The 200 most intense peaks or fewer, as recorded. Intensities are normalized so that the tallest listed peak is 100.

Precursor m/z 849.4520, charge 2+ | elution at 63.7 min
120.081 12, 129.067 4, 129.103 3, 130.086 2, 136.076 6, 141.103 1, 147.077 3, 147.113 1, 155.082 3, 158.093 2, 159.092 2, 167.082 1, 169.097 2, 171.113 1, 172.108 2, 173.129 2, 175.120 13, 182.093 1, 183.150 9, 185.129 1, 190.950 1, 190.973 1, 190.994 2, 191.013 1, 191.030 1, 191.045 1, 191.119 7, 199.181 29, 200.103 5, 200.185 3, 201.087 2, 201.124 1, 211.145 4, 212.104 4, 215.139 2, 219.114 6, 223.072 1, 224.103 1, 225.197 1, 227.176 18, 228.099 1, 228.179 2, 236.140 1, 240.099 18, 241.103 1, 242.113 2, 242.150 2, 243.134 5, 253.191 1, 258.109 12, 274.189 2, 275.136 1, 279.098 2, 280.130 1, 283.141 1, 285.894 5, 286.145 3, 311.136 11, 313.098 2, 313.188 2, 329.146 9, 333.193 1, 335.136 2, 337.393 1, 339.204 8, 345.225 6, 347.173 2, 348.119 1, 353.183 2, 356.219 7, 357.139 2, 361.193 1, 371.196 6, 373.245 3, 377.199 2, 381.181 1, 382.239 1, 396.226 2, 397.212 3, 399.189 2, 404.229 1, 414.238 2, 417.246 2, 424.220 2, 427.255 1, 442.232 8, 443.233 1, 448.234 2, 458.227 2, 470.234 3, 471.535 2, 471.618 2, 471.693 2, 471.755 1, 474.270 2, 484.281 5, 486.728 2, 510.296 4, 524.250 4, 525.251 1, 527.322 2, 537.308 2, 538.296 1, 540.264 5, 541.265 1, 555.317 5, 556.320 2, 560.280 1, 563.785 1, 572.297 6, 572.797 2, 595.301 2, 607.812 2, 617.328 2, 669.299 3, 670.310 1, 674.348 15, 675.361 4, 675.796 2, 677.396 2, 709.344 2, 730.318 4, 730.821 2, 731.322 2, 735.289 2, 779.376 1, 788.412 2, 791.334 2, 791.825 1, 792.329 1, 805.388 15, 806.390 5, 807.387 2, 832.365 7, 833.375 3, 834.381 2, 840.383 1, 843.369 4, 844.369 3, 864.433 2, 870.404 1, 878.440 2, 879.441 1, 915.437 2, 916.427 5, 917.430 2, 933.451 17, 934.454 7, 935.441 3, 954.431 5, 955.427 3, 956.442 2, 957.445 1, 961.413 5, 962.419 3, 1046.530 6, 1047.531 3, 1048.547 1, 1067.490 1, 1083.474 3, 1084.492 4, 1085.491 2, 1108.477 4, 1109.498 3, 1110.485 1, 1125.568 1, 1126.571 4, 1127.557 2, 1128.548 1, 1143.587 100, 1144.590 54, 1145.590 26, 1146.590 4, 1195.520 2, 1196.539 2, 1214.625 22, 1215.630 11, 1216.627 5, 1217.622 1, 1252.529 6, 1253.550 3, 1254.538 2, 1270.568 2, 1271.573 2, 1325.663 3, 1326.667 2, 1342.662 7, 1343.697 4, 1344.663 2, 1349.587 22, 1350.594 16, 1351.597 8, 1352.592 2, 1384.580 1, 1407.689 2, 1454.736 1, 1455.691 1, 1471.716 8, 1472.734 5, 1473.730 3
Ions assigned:
- 175.120: y1
- 274.189: y2
- 345.225: y3
- 474.270: y4
- 617.328: y5
- 674.348: y6
- 805.388: y7
- 933.451: y8
- 1046.530: y9
- 1143.587: y10
- 572.297: y10++
- 1214.625: y11
- 607.812: y11++
- 1471.716: y13
- 227.176: b2
- 356.219: b3
- 484.281: b4
- 555.317: b5
- 158.093: y1-NH3
- 915.437: y8-H2O
- 916.427: y8-NH3
- 458.227: y8-H2O++
- 1125.568: y10-H2O
- 1126.571: y10-NH3
- 563.785: y10-NH3++
- 1325.663: y12-NH3
- 537.308: b5-H2O
- 1407.689: b13-NH3
- 199.181: a2
- 527.322: a5
- 141.103: internal AP-CO
- 169.097: internal AP
- 171.113: internal AV
- 172.108: internal QA-CO
- 183.150: internal PI-CO
- 200.103: internal QA
- 201.087: internal GE(+14.02)
- 211.145: internal PI
- 215.139: internal IE-CO
- 240.099: internal EQ-H2O
- 242.150: internal IQ
- 243.134: internal IE
- 258.109: internal EQ
- 311.136: internal EQA-H2O
- 329.146: internal EQA
- 339.204: internal PIQ
- 353.183: internal IEQ-H2O
- 371.196: internal IEQ
- 442.232: internal IEQA
- 200.185: a2 iso1
- 228.179: b2 iso1
- 241.103: internal EQ-H2O iso1
- 443.233: internal IEQA iso1
- 556.320: b5 iso1
- 572.797: y10++ iso1
- 806.390: y7 iso1
- 807.387: y7 iso2
- 917.430: y8-NH3 iso1
- 934.454: y8 iso1
- 1047.531: y9 iso1
- 1144.590: y10 iso1
- 1145.590: y10 iso2
- 1146.590: y10 iso3
- 1215.630: y11 iso1
- 1216.627: y11 iso2
- 1217.622: y11 iso3
- 1326.667: y12-NH3 iso1
Leading candidate: LIEQAPIQMGE(+14.02)EAVR
Assignment confidence: 0.45
Close rivals: LIEQAPIQMGEE(+14.02)AVR (prob. 0.45)
Positional isomers that this scan does not fully resolve.
Organism: Homo sapiens
Observed mass: 1696.889 Da

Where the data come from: Organism(s): Homo sapiens. The sample: strain: HEK293T; material: cells; genotype: SFB tag knock-in at endogenous RIF1 N-terminus; treatment: bait: SFB-RIF1; extract: chromatin fraction, tandem affinity purification. Digestion protease: trypsin. Spectra from Q Exactive HF, fragmentation method HCD.